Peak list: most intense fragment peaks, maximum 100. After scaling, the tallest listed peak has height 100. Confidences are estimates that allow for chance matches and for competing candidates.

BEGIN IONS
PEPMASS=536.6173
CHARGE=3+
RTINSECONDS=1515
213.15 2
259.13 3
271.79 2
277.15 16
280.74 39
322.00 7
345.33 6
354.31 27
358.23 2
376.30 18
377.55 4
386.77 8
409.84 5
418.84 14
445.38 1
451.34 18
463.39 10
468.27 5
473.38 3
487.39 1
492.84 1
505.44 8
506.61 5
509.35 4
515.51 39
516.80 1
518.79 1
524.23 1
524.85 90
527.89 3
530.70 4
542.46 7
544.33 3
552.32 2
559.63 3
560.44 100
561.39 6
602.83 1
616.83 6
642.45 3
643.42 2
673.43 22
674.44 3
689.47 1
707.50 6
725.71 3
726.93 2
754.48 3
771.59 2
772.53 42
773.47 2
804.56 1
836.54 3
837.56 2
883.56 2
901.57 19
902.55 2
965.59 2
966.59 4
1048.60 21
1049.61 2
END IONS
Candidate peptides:
1. (tmt)-GQEEVEM(ox)PSK(tmt): 0.99
Modified residues: a TMT 6/10/11-plex tag on the N-terminus, oxidation on M7 and a TMT 6/10/11-plex tag on K10
Chemical formula: C62[13C]8H116N14[15N]2O24S
Theoretical neutral mass: 1606.8278 Da
Precursor error: +1.4 ppm
Intensity explained: 78%
Backbone bonds with an ion: 7 of 9
Protein: Protein RRP5 homolog (PDCD11, Q14690)
Observed mass: 1606.830 Da
Fragment assignments: 280.74 = y3^2+, 354.31 = y4^2+, 376.30 = y1, 386.77 = b5^2+, 409.84 = y5-H2O^2+, 418.84 = y5^2+, 451.34 = b6^2+, 463.39 = y2, 468.27 = y6^2+, 524.85 = b7^2+, 542.46 = y3-H2O, 544.33 = b3, 560.44 = y3, 561.39 = y3 iso1, 616.83 = b9^2+, 673.43 = b4, 674.44 = b4 iso1, 707.50 = y4, 754.48 = b5-H2O, 772.53 = b5, 773.47 = b5 iso1, 836.54 = y5, 837.56 = y5 iso1, 883.56 = b6-H2O, 901.57 = b6, 902.55 = b6 iso1, 1048.60 = b7, 1049.61 = b7 iso1

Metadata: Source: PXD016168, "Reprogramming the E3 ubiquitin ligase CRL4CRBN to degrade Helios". The sample material stems from Homo sapiens. Sample details: run type: fraction series; strain: Jurkat; material: cells; health: T-cell acute lymphoblastic leukemia cell line; time: 4 hours; tmt channels: vehicle (DMSO) x3, ALV1 1 µM, ALV2 1 µM; fraction: 18. The protein sample was treated with trypsin for digestion. Precursors were fragmented using CID; instrument: Orbitrap Fusion Lumos. Fragments were measured at unit resolution, so match them within 0.5 m/z.